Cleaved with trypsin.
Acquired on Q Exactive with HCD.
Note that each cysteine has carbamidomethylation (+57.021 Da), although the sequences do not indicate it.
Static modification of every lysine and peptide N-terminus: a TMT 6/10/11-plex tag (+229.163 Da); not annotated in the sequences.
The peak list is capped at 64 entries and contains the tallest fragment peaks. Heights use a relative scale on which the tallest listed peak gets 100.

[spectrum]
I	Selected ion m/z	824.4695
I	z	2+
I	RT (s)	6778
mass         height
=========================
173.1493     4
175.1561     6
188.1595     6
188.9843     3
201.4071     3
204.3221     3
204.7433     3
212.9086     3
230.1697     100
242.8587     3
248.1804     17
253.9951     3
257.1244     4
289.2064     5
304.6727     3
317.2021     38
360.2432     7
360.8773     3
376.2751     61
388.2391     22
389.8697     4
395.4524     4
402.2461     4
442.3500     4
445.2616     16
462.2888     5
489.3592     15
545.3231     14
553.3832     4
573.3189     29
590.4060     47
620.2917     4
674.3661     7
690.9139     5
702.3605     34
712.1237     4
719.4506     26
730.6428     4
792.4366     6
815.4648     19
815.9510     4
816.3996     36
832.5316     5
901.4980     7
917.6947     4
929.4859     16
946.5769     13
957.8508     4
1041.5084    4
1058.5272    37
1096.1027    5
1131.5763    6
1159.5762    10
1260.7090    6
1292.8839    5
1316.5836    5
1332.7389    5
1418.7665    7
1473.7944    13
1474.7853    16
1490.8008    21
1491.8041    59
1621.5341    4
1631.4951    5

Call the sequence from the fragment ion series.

Given a precursor m/z of 824.4695 and a charge of 2+, the neutral mass equals 1646.924 Da.

y series, reading in from the C-terminus, initial value water plus a proton (19.018):
y1 376.2751: +357.2573 = K(+229.16)
y2 489.3592: +113.0841 = L/I
y3 590.4060: +101.0468 = T
y4 719.4506: +129.0446 = E
y5 832.5316: +113.0810 = L/I
y6 946.5769: +114.0453 = N
y(n) 1260.7090: +314.1321 = a mass that would fit Q + W
From the last y ion up to MH+: 387.22 = a mass that would fit A + S, or G + T, after taking off the terminal +229.16

b ladder (N-terminus first), start = proton (1.007):
b1 317.2021: +316.1948 = S with the terminal +229.16
b2 388.2391: +71.0370 = A
b3 445.2616: +57.0225 = G
b4 573.3189: +128.0573 = Q
b5 702.3605: +129.0416 = E
b6 816.3996: +114.0391 = N
b7 929.4859: +113.0863 = L/I
b8 1058.5272: +129.0413 = E
b9 1159.5762: +101.0490 = T
From the final b ion to the whole peptide (MH+ minus water): 470.34 = a mass that would fit K(+229.16) + L/I

Record: peptide SAGQENLETLK, matched; mass 1646.924 Da, calculated. Note that the steps do not separate L from I.

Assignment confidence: almost certain
Explained peaks:
230.17 → tag ion
257.12 → int AGQ
289.21 → a1+
317.20 → b1+
360.24 → a2+
376.28 → y1+
388.24 → b2+
445.26 → b3+
489.36 → y2+
545.32 → a4+
573.32 → b4+
590.41 → y3+
674.37 → a5+
702.36 → b5+
719.45 → y4+
815.46 → parent-H2O++
815.95 → parent-NH3++
816.40 → b6+
832.53 → y5+
901.50 → a7+
929.49 → b7+
946.58 → y6+
1041.51 → b8-NH3+
1058.53 → b8+
1131.58 → a9+
1159.58 → b9+
1260.71 → y9+